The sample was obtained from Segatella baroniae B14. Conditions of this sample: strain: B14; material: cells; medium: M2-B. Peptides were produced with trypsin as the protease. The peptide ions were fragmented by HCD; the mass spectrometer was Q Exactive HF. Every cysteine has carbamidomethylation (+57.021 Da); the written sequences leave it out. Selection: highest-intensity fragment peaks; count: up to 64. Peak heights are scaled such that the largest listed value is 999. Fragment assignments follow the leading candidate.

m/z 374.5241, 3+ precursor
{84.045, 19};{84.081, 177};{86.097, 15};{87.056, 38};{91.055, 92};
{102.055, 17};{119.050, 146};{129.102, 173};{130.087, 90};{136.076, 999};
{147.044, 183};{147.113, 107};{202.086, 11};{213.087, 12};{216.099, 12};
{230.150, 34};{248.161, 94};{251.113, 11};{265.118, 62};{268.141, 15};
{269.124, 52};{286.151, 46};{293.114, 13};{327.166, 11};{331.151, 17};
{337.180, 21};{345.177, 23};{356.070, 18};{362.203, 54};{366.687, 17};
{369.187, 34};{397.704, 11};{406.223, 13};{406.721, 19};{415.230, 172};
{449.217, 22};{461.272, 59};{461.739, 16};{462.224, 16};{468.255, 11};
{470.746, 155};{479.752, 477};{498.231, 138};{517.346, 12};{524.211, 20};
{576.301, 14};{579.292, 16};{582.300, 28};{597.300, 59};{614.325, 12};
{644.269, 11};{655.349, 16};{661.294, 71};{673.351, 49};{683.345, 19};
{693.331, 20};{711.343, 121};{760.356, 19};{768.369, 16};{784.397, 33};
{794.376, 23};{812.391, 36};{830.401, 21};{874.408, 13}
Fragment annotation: 147.113: y1 | 248.161: y2 | 362.203: y3 | 461.272: y4 | 576.301: y5 | 673.351: y6 | 337.180: y6²⁺ | 415.230: y7²⁺ | 479.752: y8²⁺ | 293.114: b2 | 449.217: b3 | 661.294: b5 | 331.151: b5²⁺ | 760.356: b6 | 874.408: b7 | 129.102: y1-H2O | 130.087: y1-NH3 | 230.150: y2-H2O | 345.177: y3-NH3 | 406.223: y7-H2O²⁺ | 406.721: y7-NH3²⁺ | 470.746: y8-H2O²⁺ | 644.269: b5-NH3 | 265.118: a2 | 213.087: internal-PD | 216.099: internal-NT | 268.141: internal-ER-H2O | 286.151: internal-ER | 369.187: internal-RPD | 468.255: internal-RPDV | 498.231: internal-ERPD | 84.045: E-H2O immonium | 84.081: K-NH3 immonium | 87.056: N immonium | 102.055: E immonium | 136.076: Y immonium
Top candidate: YERPDVNTK
Match confidence: 99%
Mods: none
Share of listed intensity explained: 76%
Backbone bonds with an ion: 8 of 8
Protein's organism: Segatella baroniae
Measured neutral mass: 1120.550 Da
Residues whose order the peaks leave open: none